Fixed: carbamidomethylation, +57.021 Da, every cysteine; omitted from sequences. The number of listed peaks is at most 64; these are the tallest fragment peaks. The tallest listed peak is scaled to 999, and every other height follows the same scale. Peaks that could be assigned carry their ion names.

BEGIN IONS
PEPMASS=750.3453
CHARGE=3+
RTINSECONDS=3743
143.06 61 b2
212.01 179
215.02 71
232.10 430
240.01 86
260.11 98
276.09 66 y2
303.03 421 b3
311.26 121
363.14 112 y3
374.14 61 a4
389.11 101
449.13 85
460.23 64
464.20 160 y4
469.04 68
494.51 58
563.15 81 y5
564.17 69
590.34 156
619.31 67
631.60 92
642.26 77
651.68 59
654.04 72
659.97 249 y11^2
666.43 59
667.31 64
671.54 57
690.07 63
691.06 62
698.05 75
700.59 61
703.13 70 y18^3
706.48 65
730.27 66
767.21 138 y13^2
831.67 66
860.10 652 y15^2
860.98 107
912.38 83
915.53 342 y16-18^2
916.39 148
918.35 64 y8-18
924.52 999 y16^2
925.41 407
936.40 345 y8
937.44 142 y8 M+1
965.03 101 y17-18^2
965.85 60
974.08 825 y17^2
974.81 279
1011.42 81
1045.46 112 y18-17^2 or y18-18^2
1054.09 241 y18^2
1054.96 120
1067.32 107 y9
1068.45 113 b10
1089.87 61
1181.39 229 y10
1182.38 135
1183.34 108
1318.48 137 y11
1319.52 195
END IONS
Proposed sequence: AACVEGETIHNMPFEVTSEK 0.99
Modifications: only the fixed ones; Error: +0.0 ppm; Share of listed intensity explained: 57%; Bonds covered: 13 of 19; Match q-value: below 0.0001; Protein match: Glycerol dehydrogenase (HMPREF0389_00676, D6GPQ3); Taxon: Filifactor alocis

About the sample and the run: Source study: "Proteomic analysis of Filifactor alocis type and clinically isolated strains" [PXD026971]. The sample was prepared from Filifactor alocis. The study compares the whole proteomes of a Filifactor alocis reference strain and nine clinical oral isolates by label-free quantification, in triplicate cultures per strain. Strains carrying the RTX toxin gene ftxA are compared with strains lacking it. Conditions of this sample: material: cells; medium: fastidious anaerobe agar; time: 3 days; extract: tryptic digest (PreOmics iST). The proteins were cleaved with trypsin. Spectra were recorded on Orbitrap Fusion using HCD fragmentation. Low-resolution MS/MS; allow 0.5 m/z on fragment masses.